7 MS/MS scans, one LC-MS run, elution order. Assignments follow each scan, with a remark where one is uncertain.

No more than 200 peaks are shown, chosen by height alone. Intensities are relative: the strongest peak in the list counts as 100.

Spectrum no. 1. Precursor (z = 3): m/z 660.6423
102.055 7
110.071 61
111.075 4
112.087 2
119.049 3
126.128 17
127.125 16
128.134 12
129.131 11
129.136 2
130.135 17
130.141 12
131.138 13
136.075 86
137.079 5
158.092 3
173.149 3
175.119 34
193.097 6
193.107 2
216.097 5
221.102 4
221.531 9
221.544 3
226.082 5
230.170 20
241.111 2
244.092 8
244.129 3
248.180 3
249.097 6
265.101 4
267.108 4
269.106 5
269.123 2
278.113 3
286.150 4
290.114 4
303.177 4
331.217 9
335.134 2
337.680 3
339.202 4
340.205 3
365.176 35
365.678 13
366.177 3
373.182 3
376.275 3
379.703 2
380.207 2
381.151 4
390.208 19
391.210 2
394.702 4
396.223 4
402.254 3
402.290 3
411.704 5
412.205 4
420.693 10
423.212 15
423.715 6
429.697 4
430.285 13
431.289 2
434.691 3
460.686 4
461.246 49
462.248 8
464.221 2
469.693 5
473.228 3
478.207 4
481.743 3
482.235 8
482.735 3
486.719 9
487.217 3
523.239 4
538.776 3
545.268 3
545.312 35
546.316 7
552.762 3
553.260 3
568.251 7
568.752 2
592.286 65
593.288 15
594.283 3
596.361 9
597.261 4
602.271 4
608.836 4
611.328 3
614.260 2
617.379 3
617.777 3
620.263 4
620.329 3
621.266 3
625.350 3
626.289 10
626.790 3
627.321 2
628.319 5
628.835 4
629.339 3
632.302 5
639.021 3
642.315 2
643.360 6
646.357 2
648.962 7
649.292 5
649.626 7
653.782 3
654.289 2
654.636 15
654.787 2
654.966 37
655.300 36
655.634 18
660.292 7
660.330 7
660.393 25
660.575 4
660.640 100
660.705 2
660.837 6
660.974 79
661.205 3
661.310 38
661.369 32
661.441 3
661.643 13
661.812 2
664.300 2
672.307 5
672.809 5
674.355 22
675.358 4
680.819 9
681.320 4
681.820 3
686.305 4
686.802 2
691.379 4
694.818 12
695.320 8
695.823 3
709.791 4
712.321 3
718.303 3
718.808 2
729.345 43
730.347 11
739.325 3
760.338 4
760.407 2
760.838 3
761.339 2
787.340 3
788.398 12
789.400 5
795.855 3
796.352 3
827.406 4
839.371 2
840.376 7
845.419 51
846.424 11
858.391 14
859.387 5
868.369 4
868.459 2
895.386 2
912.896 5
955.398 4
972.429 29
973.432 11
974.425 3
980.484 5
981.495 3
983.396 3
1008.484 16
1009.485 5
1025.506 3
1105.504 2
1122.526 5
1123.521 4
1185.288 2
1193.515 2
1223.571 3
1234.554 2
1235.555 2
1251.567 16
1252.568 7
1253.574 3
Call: (tmt)-TVDENGYNEHMASQR [near certain]
Taxon: Oceanidesulfovibrio marinus | Specificity: one end was not made by the enzyme
What each peak is: 102.055 [imm(E)] | 110.071 [imm(H)] | 111.075 [imm(H) iso1] | 112.087 [imm(R-17)] | 126.128 [reporter] | 127.125 [reporter] | 128.134 [reporter] | 129.131 [reporter] | 129.136 [reporter] | 130.135 [reporter] | 130.141 [reporter] | 131.138 [reporter] | 136.075 [imm(Y)] | 137.079 [imm(Y) iso1] | 158.092 [y1-17] | 175.119 [y1] | 216.097 [int SQ] | 226.082 [int EN-18] | 230.170 [whole tag] | 241.111 [int HM-28] | 244.092 [int EN] | 249.097 [int EH-18] | 267.108 [int EH] | 269.106 [int HM] | 278.113 [int YN] | 286.150 [y2-17] | 290.114 [int MAS] | 303.177 [y2] | 331.217 [b1] | 335.134 [int NGY] | 365.176 [y6^2+] | 365.678 [y6^2+ iso1] | 366.177 [y6^2+ iso2] | 373.182 [y3-17] | 381.151 [int NEH] | 390.208 [y3] | 391.210 [y3 iso1] | 402.290 [a2] | 420.693 [y7-18^2+] | 429.697 [y7^2+] | 430.285 [b2] | 431.289 [b2 iso1] | 461.246 [y4] | 462.248 [y4 iso1] | 478.207 [y8-17^2+] | 486.719 [y8^2+] | 487.217 [y8^2+ iso1] | 545.312 [b3] | 546.316 [b3 iso1] | 568.251 [y9^2+] | 568.752 [y9^2+ iso1] | 592.286 [y5] | 593.288 [y5 iso1] | 646.357 [a4] | 653.782 [y11^2+] | 654.289 [y11^2+ iso1] | 654.636 [prec-18^3+] | 654.787 [y11^2+ iso2] | 654.966 [prec-17^3+] | 655.300 [prec-17^3+ iso1] | 655.634 [prec-17^3+ iso2] | 660.640 [prec^3+] | 660.974 [prec^3+ iso1] | 661.310 [prec^3+ iso2] | 661.643 [prec^3+ iso3] | 674.355 [b4] | 675.358 [b4 iso1] | 686.305 [b10-17^2+] | 686.802 [b10-17^2+ iso1] | 694.818 [b10^2+] | 695.320 [b10^2+ iso1] | 695.823 [b10^2+ iso2] | 709.791 [y12-17^2+] | 712.321 [y6-17] | 718.303 [y12^2+] | 718.808 [y12^2+ iso1] | 729.345 [y6] | 730.347 [y6 iso1] | 760.338 [b11^2+] | 760.407 [a5] | 760.838 [b11^2+ iso1] | 761.339 [b11^2+ iso2] | 787.340 [b12-17^2+] | 788.398 [b5] | 789.400 [b5 iso1] | 795.855 [b12^2+] | 796.352 [b12^2+ iso1] | 827.406 [b6-18] | 839.371 [b13^2+] | 840.376 [y7-18] | 845.419 [b6] | 846.424 [b6 iso1] | 858.391 [y7] | 955.398 [y8-17] | 972.429 [y8] | 973.432 [y8 iso1] | 980.484 [a7] | 981.495 [a7 iso1] | 1008.484 [b7] | 1009.485 [b7 iso1] | 1105.504 [b8-17] | 1122.526 [b8] | 1123.521 [b8 iso1] | 1223.571 [a9] | 1251.567 [b9] | 1252.568 [b9 iso1] | 1253.574 [b9 iso2]

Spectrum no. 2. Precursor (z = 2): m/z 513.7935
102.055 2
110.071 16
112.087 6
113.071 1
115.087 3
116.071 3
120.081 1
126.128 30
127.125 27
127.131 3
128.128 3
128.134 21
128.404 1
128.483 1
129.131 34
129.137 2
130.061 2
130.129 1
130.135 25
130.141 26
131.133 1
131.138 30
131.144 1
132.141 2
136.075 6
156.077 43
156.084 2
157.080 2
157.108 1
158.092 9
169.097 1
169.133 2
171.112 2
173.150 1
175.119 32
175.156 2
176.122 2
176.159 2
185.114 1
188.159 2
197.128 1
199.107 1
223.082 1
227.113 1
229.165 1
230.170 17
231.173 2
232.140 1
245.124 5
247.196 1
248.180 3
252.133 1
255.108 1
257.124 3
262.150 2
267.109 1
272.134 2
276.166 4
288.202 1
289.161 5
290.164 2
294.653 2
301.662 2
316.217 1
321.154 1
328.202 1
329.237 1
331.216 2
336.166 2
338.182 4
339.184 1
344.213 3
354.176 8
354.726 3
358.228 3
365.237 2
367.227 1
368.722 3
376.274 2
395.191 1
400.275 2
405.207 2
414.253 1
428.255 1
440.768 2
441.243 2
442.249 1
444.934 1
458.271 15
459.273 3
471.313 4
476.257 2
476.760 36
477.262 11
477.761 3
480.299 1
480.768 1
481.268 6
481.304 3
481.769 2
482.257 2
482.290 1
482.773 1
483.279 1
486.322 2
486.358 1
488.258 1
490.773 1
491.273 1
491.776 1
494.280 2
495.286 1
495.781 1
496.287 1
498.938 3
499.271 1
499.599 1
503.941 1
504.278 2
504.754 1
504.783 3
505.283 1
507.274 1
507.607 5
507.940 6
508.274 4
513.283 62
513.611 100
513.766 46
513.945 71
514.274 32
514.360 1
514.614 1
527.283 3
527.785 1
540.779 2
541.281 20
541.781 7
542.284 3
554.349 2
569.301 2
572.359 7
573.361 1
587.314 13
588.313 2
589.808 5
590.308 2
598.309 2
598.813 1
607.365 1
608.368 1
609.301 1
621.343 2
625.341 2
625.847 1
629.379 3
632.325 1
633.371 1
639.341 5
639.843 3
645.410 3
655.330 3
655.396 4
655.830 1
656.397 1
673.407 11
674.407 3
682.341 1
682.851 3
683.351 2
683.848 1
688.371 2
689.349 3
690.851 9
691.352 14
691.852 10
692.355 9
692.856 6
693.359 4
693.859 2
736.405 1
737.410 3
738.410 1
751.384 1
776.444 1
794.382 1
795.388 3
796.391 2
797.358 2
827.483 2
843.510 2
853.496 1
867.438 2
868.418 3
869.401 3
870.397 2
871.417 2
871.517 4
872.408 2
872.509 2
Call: (tmt)-GALTTPTH [near certain]
Taxon: Oceanidesulfovibrio marinus | Specificity: one end was not made by the enzyme
What each peak is: 110.071 [imm(H)] | 126.128 [reporter] | 127.125 [reporter] | 127.131 [reporter] | 128.128 [reporter] | 128.134 [reporter] | 129.131 [reporter] | 129.137 [reporter] | 130.129 [reporter] | 130.135 [reporter] | 130.141 [reporter] | 131.133 [reporter] | 131.138 [reporter] | 131.144 [reporter] | 132.141 [reporter iso1] | 156.077 [y1] | 157.080 [y1 iso1] | 230.170 [whole tag] | 231.173 [whole tag iso1] | 257.124 [y2] | 336.166 [y3-18] | 354.176 [y3] | 358.228 [b2] | 471.313 [b3] | 504.783 [prec-18^2+] | 505.283 [prec-18^2+ iso1] | 554.349 [b4-18] | 572.359 [b4] | 573.361 [b4 iso1] | 645.410 [a5] | 655.396 [b5-18] | 656.397 [b5-18 iso1] | 673.407 [b5] | 674.407 [b5 iso1] | 853.496 [b7-18]

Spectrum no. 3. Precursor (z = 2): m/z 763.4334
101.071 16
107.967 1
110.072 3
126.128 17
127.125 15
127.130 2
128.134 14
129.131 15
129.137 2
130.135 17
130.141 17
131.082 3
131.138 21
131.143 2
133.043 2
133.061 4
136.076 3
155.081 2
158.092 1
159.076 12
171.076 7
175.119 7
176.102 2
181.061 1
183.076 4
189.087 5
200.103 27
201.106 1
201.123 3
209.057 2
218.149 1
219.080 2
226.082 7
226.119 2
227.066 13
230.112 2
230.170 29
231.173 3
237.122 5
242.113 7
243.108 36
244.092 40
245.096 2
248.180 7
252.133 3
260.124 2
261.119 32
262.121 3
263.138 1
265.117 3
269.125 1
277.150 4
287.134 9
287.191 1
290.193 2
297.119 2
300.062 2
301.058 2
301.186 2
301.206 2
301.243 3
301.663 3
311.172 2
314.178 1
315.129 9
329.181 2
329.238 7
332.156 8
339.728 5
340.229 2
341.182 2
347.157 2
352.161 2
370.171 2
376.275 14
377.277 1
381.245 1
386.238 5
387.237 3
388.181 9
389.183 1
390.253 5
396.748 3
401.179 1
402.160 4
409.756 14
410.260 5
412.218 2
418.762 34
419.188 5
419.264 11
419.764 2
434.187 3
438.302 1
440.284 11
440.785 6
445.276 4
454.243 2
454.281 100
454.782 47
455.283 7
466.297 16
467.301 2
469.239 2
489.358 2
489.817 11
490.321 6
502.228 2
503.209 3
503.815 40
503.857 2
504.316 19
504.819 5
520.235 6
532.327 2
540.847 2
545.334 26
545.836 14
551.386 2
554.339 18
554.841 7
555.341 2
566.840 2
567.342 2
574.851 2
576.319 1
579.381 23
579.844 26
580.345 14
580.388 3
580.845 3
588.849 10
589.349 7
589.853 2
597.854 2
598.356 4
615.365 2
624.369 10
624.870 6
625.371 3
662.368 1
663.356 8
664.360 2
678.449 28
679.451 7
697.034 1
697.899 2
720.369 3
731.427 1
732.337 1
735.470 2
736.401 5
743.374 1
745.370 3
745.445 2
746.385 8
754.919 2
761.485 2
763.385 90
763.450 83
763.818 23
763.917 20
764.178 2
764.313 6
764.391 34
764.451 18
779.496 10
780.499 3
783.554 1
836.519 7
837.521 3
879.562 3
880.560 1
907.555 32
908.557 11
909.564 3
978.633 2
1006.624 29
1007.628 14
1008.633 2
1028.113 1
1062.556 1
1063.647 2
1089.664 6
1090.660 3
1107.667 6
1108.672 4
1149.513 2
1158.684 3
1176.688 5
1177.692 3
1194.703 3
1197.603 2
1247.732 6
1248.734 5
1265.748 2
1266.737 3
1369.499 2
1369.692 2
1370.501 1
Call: (tmt)-VHIVTGAVTSAQN [near certain]
Taxon: Oceanidesulfovibrio marinus | Specificity: one end was not made by the enzyme
What each peak is: 101.071 [imm(Q)] | 110.072 [imm(H)] | 126.128 [reporter] | 127.125 [reporter] | 127.130 [reporter] | 128.134 [reporter] | 129.131 [reporter] | 129.137 [reporter] | 130.135 [reporter] | 130.141 [reporter] | 131.082 [int TG-28] | 131.138 [reporter] | 131.143 [reporter] | 133.061 [y1] | 159.076 [int TG] | 171.076 [int TS-18] | 189.087 [int TS] | 200.103 [int AQ] | 201.106 [int AQ iso1] | 201.123 [int VT] | 230.112 [int TGA] | 230.170 [whole tag] | 231.173 [whole tag iso1] | 242.113 [int TSA-18] | 243.108 [y2-18] | 244.092 [y2-17] | 245.096 [y2-17 iso1] | 260.124 [int TSA] | 261.119 [y2] | 262.121 [y2 iso1] | 269.125 [int SAQ-18] | 287.134 [int SAQ] | 301.243 [a1] | 315.129 [y3-17] | 329.181 [int VTGA] | 329.238 [b1] | 332.156 [y3] | 388.181 [int TSAQ] | 389.183 [int TSAQ iso1] | 401.179 [y4-18] | 402.160 [y4-17] | 409.756 [b6-18^2+] | 410.260 [b6-18^2+ iso1] | 418.762 [b6^2+] | 419.188 [y4] | 419.264 [b6^2+ iso1] | 419.764 [b6^2+ iso2] | 438.302 [a2] | 445.276 [b7-18^2+] | 454.281 [b7^2+] | 454.782 [b7^2+ iso1] | 455.283 [b7^2+ iso2] | 466.297 [b2] | 467.301 [b2 iso1] | 502.228 [y5-18] | 503.209 [y5-17] | 503.815 [b8^2+] | 504.316 [b8^2+ iso1] | 504.819 [b8^2+ iso2] | 520.235 [y5] | 545.334 [b9-18^2+] | 545.836 [b9-18^2+ iso1] | 551.386 [a3] | 554.339 [b9^2+] | 554.841 [b9^2+ iso1] | 555.341 [b9^2+ iso2] | 579.381 [b3] | 580.388 [b3 iso1] | 588.849 [b10-18^2+] | 589.349 [b10-18^2+ iso1] | 589.853 [b10-18^2+ iso2] | 597.854 [b10^2+] | 624.369 [b11-18^2+] | 624.870 [b11-18^2+ iso1] | 625.371 [b11-18^2+ iso2] | 678.449 [b4] | 679.451 [b4 iso1] | 754.919 [prec-17^2+] | 761.485 [b5-18] | 779.496 [b5] | 780.499 [b5 iso1] | 836.519 [b6] | 837.521 [b6 iso1] | 879.562 [a7] | 880.560 [a7 iso1] | 907.555 [b7] | 908.557 [b7 iso1] | 909.564 [b7 iso2] | 978.633 [a8] | 1006.624 [b8] | 1007.628 [b8 iso1] | 1008.633 [b8 iso2] | 1089.664 [b9-18] | 1090.660 [b9-18 iso1] | 1107.667 [b9] | 1108.672 [b9 iso1] | 1176.688 [b10-18] | 1177.692 [b10-18 iso1] | 1194.703 [b10] | 1247.732 [b11-18] | 1248.734 [b11-18 iso1] | 1265.748 [b11]

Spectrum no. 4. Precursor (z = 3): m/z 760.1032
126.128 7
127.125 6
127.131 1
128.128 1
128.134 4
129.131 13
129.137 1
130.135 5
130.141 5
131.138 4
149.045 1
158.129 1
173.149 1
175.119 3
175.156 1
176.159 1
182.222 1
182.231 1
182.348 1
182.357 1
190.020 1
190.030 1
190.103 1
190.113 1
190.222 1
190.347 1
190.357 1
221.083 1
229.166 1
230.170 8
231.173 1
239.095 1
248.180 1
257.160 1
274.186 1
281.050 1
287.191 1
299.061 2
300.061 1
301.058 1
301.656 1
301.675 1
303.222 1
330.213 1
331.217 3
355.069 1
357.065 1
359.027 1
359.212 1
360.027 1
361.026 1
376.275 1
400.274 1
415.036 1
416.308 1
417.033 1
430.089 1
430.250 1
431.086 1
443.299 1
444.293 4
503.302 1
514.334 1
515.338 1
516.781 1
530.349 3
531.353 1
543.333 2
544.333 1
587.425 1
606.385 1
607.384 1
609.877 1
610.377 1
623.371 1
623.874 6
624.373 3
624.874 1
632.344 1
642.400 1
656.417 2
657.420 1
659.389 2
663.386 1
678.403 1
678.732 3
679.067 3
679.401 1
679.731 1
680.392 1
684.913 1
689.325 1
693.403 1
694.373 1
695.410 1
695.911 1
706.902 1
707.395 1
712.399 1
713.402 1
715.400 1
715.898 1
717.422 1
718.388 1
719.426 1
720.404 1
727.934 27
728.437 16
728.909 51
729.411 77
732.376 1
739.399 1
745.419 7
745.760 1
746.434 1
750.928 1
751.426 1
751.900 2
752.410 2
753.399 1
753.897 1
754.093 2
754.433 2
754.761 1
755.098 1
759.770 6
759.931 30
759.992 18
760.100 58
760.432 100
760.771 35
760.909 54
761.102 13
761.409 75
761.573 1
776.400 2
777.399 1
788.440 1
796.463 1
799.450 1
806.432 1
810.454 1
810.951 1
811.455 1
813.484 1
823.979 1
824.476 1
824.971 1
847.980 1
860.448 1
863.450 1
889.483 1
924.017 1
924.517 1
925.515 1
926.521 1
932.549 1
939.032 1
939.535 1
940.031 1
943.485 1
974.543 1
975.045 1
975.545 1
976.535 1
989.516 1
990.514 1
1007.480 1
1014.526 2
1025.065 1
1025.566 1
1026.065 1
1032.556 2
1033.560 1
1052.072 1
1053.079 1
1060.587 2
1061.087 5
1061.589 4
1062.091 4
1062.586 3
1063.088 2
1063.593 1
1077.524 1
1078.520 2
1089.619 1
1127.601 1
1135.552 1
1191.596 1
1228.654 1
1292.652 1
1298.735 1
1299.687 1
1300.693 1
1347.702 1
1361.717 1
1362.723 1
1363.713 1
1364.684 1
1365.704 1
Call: (tmt)-TTAEGSIK(tmt)PFEGK(tmt)PE [likely]
What each peak is: 126.128 [reporter] | 127.125 [reporter] | 127.131 [reporter] | 128.128 [reporter] | 128.134 [reporter] | 129.131 [reporter] | 129.137 [reporter] | 130.135 [reporter] | 130.141 [reporter] | 131.138 [reporter] | 230.170 [whole tag] | 231.173 [whole tag iso1] | 303.222 [a1] | 331.217 [b1] | 503.302 [b3] | 516.781 [y7^2+] | 623.874 [b8^2+] | 624.373 [b8^2+ iso1] | 624.874 [b8^2+ iso2] | 632.344 [b4] | 659.389 [y4] | 695.410 [y8^2+] | 695.911 [y8^2+ iso1] | 754.093 [prec-18^3+] | 754.433 [prec-18^3+ iso1] | 754.761 [prec-18^3+ iso2] | 755.098 [prec-18^3+ iso3] | 760.100 [prec^3+] | 760.432 [prec^3+ iso1] | 760.771 [prec^3+ iso2] | 761.102 [prec^3+ iso3] | 776.400 [b6] | 777.399 [b6 iso1] | 788.440 [y5] | 810.454 [b11^2+] | 810.951 [b11^2+ iso1] | 811.455 [b11^2+ iso2] | 823.979 [y11^2+] | 824.476 [y11^2+ iso1] | 824.971 [y11^2+ iso2] | 889.483 [b7] | 924.017 [y13^2+] | 924.517 [y13^2+ iso1] | 974.543 [y14^2+] | 975.045 [y14^2+ iso1] | 975.545 [y14^2+ iso2] | 1032.556 [y7] | 1033.560 [y7 iso1]

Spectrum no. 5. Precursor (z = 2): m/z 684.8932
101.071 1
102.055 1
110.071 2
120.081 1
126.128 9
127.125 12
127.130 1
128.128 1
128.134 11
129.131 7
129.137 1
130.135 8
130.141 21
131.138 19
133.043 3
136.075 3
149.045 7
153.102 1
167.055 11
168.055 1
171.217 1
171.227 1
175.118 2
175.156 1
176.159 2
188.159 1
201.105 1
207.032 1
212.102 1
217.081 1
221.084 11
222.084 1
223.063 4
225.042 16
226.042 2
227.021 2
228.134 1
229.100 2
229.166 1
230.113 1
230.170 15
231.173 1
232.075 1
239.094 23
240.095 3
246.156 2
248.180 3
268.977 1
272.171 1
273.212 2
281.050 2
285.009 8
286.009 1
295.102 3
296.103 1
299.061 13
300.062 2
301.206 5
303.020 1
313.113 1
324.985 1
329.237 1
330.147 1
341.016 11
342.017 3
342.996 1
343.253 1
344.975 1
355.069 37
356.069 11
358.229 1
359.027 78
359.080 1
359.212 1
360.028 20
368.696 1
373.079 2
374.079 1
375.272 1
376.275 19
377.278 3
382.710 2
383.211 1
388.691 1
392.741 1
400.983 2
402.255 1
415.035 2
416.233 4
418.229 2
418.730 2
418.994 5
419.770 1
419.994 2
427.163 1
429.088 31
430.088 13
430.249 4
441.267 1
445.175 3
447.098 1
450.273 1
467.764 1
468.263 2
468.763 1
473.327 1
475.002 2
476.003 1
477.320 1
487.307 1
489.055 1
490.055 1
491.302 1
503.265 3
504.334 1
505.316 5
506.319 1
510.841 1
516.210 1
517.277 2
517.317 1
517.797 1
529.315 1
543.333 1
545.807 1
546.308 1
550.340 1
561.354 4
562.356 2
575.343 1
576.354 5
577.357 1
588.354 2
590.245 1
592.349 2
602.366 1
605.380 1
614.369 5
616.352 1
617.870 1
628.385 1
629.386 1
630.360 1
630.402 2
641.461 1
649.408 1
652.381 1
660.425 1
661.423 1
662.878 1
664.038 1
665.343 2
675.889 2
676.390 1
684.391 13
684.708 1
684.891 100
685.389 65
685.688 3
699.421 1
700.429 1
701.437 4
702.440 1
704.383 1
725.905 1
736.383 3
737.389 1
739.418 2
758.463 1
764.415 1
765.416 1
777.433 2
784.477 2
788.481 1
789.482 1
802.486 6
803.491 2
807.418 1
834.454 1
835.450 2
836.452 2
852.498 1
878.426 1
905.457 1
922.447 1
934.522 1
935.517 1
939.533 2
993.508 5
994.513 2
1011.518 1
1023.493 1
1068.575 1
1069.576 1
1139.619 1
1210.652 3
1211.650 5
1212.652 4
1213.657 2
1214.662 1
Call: (tmt)-AQ(deam)SLFTDK(tmt) [very likely]
Taxon: Oceanidesulfovibrio marinus
What each peak is: 120.081 [imm(F)] | 126.128 [reporter] | 127.125 [reporter] | 127.130 [reporter] | 128.128 [reporter] | 128.134 [reporter] | 129.131 [reporter] | 129.137 [reporter] | 130.135 [reporter] | 130.141 [reporter] | 131.138 [reporter] | 230.170 [whole tag] | 231.173 [whole tag iso1] | 273.212 [a1] | 301.206 [b1] | 376.275 [y1] | 377.278 [y1 iso1] | 402.255 [a2] | 430.249 [b2] | 491.302 [y2] | 517.277 [b3] | 592.349 [y3] | 602.366 [a4] | 630.360 [b4] | 675.889 [prec-18^2+] | 676.390 [prec-18^2+ iso1] | 684.891 [prec^2+] | 685.389 [prec^2+ iso1] | 739.418 [y4] | 777.433 [b5] | 852.498 [y5] | 939.533 [y6] | 993.508 [b7] | 994.513 [b7 iso1] | 1068.575 [y7] | 1069.576 [y7 iso1]

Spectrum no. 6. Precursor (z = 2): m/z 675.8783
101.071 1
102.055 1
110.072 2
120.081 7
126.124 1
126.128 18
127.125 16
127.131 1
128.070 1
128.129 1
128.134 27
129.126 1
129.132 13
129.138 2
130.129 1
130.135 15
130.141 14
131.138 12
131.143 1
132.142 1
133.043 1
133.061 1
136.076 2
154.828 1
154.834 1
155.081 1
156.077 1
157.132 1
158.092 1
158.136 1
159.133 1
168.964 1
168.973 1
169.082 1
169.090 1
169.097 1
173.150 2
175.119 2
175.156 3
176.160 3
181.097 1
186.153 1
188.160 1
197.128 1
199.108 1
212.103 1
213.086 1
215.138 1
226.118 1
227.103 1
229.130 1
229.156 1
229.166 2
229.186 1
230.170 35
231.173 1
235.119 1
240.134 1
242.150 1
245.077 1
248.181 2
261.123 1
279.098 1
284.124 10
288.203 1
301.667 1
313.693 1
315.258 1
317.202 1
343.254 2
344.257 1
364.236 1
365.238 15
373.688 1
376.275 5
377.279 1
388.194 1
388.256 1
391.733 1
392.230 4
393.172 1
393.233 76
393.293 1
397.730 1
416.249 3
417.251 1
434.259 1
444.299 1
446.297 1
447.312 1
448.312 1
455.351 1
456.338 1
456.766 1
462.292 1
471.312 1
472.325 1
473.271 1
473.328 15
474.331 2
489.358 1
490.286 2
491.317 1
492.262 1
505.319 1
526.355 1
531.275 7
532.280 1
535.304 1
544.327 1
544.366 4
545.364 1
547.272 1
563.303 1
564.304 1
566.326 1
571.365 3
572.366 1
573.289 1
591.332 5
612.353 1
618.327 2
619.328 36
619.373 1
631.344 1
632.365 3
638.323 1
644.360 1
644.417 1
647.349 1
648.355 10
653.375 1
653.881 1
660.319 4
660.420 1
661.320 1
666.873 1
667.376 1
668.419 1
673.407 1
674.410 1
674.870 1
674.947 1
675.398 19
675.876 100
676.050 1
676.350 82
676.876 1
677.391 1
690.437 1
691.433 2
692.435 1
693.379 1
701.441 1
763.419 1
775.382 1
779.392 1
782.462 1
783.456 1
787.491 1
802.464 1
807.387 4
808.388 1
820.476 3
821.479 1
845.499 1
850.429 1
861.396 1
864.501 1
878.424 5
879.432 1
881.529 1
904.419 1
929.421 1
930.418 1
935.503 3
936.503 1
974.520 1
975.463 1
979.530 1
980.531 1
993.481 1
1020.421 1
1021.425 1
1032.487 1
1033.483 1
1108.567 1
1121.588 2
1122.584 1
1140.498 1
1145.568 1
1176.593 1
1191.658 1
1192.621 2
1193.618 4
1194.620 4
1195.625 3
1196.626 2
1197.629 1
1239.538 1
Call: (tmt)-WN(deam)EFAPK(tmt) [near certain]
What each peak is: 102.055 [imm(E)] | 120.081 [imm(F)] | 126.124 [reporter] | 126.128 [reporter] | 127.125 [reporter] | 127.131 [reporter] | 128.129 [reporter] | 128.134 [reporter] | 129.126 [reporter] | 129.132 [reporter] | 129.138 [reporter] | 130.129 [reporter] | 130.135 [reporter] | 130.141 [reporter] | 131.138 [reporter] | 131.143 [reporter] | 132.142 [reporter iso1] | 230.170 [whole tag] | 231.173 [whole tag iso1] | 376.275 [y1] | 377.279 [y1 iso1] | 388.256 [a1] | 416.249 [b1] | 417.251 [b1 iso1] | 473.328 [y2] | 474.331 [y2 iso1] | 526.355 [y3-18] | 531.275 [b2] | 532.280 [b2 iso1] | 544.366 [y3] | 660.319 [b3] | 661.320 [b3 iso1] | 666.873 [prec-18^2+] | 667.376 [prec-18^2+ iso1] | 675.876 [prec^2+] | 691.433 [y4] | 692.435 [y4 iso1] | 779.392 [a4] | 802.464 [y5-18] | 807.387 [b4] | 808.388 [b4 iso1] | 820.476 [y5] | 821.479 [y5 iso1] | 850.429 [a5] | 861.396 [b5-17] | 878.424 [b5] | 879.432 [b5 iso1] | 935.503 [y6] | 936.503 [y6 iso1]

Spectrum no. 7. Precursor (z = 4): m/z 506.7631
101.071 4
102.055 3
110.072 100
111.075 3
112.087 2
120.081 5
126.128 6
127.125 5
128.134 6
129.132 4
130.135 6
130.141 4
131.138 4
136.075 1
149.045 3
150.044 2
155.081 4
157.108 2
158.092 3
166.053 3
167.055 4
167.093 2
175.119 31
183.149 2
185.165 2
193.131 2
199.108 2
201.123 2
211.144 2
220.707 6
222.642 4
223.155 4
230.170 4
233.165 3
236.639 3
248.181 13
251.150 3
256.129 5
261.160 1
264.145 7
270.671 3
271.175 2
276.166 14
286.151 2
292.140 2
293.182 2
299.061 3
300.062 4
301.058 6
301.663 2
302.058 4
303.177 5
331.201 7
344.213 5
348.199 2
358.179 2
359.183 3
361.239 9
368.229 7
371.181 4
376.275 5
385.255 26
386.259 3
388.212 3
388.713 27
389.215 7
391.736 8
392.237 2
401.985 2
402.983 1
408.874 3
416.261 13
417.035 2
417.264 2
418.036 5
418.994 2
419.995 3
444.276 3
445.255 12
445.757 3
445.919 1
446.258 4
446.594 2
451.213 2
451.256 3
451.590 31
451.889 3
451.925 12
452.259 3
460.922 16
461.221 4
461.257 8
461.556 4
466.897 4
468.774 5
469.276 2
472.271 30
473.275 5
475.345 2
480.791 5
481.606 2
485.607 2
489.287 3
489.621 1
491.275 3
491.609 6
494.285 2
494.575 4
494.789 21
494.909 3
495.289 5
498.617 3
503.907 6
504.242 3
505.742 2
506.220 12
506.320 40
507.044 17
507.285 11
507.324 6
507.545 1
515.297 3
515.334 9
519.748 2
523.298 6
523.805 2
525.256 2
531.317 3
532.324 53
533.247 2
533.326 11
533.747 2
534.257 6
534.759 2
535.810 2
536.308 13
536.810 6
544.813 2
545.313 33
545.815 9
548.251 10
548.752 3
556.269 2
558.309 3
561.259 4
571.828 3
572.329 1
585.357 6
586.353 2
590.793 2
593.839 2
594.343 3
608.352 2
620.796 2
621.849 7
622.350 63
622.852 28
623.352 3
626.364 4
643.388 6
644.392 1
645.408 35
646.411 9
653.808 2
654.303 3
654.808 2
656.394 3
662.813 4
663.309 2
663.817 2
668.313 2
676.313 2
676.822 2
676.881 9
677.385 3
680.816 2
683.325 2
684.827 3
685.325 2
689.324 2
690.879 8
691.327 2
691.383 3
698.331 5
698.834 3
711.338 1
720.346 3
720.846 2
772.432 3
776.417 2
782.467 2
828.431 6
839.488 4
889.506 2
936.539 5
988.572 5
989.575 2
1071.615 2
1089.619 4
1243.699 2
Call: (tmt)-NQLAQESTIEQVLQR and a calcium ion in place of two protons (+37.947 Da), position not fixed by the fragments [toss-up]
What each peak is: 101.071 [imm(Q)] | 102.055 [imm(E)] | 112.087 [imm(R-17)] | 126.128 [reporter] | 127.125 [reporter] | 128.134 [reporter] | 129.132 [reporter] | 130.135 [reporter] | 130.141 [reporter] | 131.138 [reporter] | 157.108 [y1-18] | 158.092 [y1-17] | 175.119 [y1] | 230.170 [whole tag] | 286.151 [y2-17] | 303.177 [y2] | 344.213 [b1] | 416.261 [y3] | 417.264 [y3 iso1] | 444.276 [a2] | 472.271 [b2] | 473.275 [b2 iso1] | 515.334 [y4] | 585.357 [b3] | 620.796 [y10^2+] | 626.364 [y5-17] | 643.388 [y5] | 644.392 [y5 iso1] | 656.394 [b4] | 676.313 [y11-17^2+] | 684.827 [y11^2+] | 685.325 [y11^2+ iso1] | 711.338 [y12-18^2+] | 720.346 [y12^2+] | 720.846 [y12^2+ iso1] | 772.432 [y6]

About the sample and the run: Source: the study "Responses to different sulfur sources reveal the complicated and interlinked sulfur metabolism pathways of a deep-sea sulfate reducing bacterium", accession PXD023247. Species: Oceanidesulfovibrio marinus. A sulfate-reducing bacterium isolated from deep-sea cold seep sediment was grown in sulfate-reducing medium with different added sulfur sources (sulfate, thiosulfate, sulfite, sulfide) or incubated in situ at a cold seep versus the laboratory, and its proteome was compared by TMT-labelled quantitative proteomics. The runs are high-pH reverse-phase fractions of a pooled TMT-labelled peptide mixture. The sample: run type: fraction series; strain: CS1; material: cells. The proteins underwent trypsin digestion. Instrument and fragmentation method: Q Exactive Plus, HCD.